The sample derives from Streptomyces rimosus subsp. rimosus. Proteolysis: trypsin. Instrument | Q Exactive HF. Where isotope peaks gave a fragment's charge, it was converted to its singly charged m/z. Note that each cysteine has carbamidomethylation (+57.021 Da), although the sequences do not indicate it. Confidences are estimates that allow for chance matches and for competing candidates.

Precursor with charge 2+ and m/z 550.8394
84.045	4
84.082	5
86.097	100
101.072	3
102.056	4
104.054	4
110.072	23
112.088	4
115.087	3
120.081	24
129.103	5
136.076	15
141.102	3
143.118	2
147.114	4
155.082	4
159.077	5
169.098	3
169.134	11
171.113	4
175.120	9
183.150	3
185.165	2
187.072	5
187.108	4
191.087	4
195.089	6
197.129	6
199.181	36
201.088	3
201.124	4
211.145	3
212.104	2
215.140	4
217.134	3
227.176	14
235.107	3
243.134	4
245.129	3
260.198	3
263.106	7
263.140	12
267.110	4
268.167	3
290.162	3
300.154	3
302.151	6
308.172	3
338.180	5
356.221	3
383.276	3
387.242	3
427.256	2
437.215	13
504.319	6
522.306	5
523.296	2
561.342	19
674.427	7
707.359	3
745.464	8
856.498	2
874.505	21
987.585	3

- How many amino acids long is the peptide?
  10 residues long.

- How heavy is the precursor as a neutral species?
  1099.664 Da, which is the difference m/z − 1.00728 multiplied by 2.

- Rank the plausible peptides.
  * LLEAIGPFLK, probability 0.99

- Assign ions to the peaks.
  y1 = 147.114, y2 = 260.198, y4 = 504.319, y5 = 561.342, y6 = 674.427, y7 = 745.464, y8 = 874.505, y9 = 987.585, b2 = 227.176, b3 = 356.221, b4 = 427.256, y1-H2O = 129.103, y8-H2O = 856.498, a2 = 199.181, internal IG-CO = 143.118, internal GP = 155.082, internal IG = 171.113, internal EA = 201.088, internal LE-CO = 215.140, internal PF-CO = 217.134, internal LE = 243.134, internal PF = 245.129, internal IGP = 268.167, internal GPF = 302.151, immonium E-H2O = 84.045, immonium K-NH3 = 84.082, immonium L/I = 86.097, immonium E = 102.056, immonium F = 120.081

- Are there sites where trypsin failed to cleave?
  None present.

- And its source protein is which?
  Nucleoid-associated protein Lsr2 (lsr1, A0ABY3YZN1), residues 45 to 54.